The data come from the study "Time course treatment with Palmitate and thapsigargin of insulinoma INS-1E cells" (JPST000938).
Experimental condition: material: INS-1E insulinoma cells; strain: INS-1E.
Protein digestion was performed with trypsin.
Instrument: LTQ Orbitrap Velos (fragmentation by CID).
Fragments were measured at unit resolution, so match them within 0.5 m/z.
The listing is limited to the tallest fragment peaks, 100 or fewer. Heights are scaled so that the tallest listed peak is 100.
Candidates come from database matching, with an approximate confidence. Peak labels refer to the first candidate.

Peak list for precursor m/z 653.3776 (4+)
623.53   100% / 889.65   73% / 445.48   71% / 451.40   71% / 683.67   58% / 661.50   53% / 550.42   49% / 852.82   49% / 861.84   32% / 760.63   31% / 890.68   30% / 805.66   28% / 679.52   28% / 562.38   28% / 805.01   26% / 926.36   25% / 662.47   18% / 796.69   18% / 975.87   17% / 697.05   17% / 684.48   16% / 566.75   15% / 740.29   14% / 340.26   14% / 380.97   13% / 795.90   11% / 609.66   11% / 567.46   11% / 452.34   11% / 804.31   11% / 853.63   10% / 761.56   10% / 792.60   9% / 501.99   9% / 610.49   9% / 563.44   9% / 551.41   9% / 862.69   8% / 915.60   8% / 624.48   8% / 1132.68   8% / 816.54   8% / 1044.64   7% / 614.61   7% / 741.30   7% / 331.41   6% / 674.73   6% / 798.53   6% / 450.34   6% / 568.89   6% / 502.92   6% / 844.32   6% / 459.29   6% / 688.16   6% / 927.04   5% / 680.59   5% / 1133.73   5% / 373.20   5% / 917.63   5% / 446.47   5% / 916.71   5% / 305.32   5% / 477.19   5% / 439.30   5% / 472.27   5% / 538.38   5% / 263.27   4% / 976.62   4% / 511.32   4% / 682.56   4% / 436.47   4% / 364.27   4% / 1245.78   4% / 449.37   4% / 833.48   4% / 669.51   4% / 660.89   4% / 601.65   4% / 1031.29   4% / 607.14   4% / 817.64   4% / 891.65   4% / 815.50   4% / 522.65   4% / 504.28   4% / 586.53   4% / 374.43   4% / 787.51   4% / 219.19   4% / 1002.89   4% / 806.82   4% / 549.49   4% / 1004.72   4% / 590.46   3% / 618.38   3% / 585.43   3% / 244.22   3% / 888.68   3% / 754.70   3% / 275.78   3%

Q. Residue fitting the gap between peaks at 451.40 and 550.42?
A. The two peaks differ by 99.02; this matches valine (V), residue mass 99.07.

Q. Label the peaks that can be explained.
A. 451.40: y1 +K(itraq8); 550.42: y2 +V; 679.52: y3 +E; 340.26: y3 2+; 792.60: y4 +L; 501.99: y6 2+ +LP; 683.67: y9 2+ +FDT; 740.29: y10 2+ +L; 804.31: y11 2+ +Q; 926.36: y13 2+ +ED; 975.87: y14 2+ +V; 449.37: b2 +(itraq8)-SG; 562.38: b3 +L; 661.50: b4 +V; 760.63: b5 +V; 380.97: b5 2+; 1004.72: b7 +ED; 1132.68: b8 +Q; 1245.78: b9 +L; 623.53: b9 2+; 697.05: b10 2+ +F; 805.01: b12 2+ +DT; 445.48: y5 2+ or b6 2+; 852.82: b13-H2O 2+ or y12-H2O 2+; 861.84: y12 2+ or b13 2+; 889.65: y5 or b6; 452.34: y1 iso1; 551.41: y2 iso1; 563.44: b3 iso1; 680.59: y3 iso1; 761.56: b5 iso1; 1133.73: b8 iso1

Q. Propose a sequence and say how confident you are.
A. (itraq8)-SGLVVEDQLFDTLPLEVK(itraq8)
How sure: confident
Alternative assignments: n/a

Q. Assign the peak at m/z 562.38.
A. mz=562.38; ion=b3; description=the first 3 residues (SGL), charge 1+

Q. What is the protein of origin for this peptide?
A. Volume-regulated anion channel subunit LRRC8D (Lrrc8d, Q5U308, Rattus norvegicus), residues 826 to 843.

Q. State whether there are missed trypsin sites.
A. None were missed.